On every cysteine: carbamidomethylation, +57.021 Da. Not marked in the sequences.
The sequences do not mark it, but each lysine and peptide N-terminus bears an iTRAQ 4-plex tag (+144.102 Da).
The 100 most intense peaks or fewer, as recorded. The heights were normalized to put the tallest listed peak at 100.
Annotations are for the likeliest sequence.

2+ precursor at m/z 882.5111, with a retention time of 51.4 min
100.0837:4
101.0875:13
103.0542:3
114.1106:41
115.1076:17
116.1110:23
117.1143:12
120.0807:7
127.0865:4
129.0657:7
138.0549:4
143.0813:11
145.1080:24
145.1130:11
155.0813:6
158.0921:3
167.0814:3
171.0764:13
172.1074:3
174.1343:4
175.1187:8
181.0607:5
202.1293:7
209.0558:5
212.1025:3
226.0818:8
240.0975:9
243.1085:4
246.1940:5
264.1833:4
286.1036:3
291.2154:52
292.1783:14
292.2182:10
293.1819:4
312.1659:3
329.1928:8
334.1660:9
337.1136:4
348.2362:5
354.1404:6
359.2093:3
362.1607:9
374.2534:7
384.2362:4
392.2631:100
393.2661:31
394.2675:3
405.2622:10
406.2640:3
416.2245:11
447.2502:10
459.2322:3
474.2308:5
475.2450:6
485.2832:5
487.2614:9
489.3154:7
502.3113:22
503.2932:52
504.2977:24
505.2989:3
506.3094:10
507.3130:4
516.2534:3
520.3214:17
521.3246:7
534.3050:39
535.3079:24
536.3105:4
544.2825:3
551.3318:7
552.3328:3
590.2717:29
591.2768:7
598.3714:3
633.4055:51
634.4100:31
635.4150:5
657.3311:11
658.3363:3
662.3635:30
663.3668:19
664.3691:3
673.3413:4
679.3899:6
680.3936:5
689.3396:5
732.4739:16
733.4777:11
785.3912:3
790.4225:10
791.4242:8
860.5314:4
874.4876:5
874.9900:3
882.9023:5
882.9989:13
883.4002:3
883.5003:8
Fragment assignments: 291.2154 [y1 +K], 392.2631 [y2 +T], 520.3214 [y3 +Q], 633.4055 [y4 +L], 732.4739 [y5 +V], 860.5314 [y6 +Q], 292.1783 [b1 +F], 405.2622 [b2 +L], 534.3050 [b3 +E], 662.3635 [b4 +Q], 790.4225 [b5 +Q], 374.2534 [y2-H2O], 502.3113 [y3-H2O], 503.2932 [y3-NH3], 264.1833 [a1], 506.3094 [a3], 243.1085 [internal QN], 120.0807 [imm. F], 145.1080 [intact tag], 114.1106 [tag reporter], 115.1076 [tag reporter], 116.1110 [tag reporter], 117.1143 [tag reporter], 292.2182 [y1 isotope], 293.1819 [b1 isotope], 393.2661 [y2 isotope], 394.2675 [y2 2nd isotope], 406.2640 [b2 isotope], 504.2977 [y3-NH3 isotope], 505.2989 [y3-NH3 2nd isotope], 507.3130 [a3 isotope], 521.3246 [y3 isotope], 535.3079 [b3 isotope], 536.3105 [b3 2nd isotope], 634.4100 [y4 isotope], 635.4150 [y4 2nd isotope], 663.3668 [b4 isotope], 664.3691 [b4 2nd isotope], 733.4777 [y5 isotope], 791.4242 [b5 isotope]
Top candidate: FLEQQNQVLQTK
Certainty: probable, 90%
Molecular formula: C73[13C]6H130N20[15N]2O23 | Theoretical neutral mass: 1762.9821 Da | Matched intensity: 67% | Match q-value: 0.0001

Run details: The sample derives from Homo sapiens. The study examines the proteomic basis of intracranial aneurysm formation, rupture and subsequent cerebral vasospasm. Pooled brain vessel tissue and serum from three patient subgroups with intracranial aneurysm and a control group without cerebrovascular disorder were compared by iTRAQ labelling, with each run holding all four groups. Pooled tissue disrupted in liquid nitrogen, lysed in 0.5% SDS/100 mM TEAB, BCA assay; serum pooled and depleted with MARS-14 column; iTRAQ labelling; LC-MS/MS on LTQ Orbitrap. Recorded for this sample: material: brain vessel tissue; groups in itraq mix: control and three intracranial aneurysm subgroups (pooled). The protease used was trypsin. Data were collected with HCD fragmentation on LTQ Orbitrap.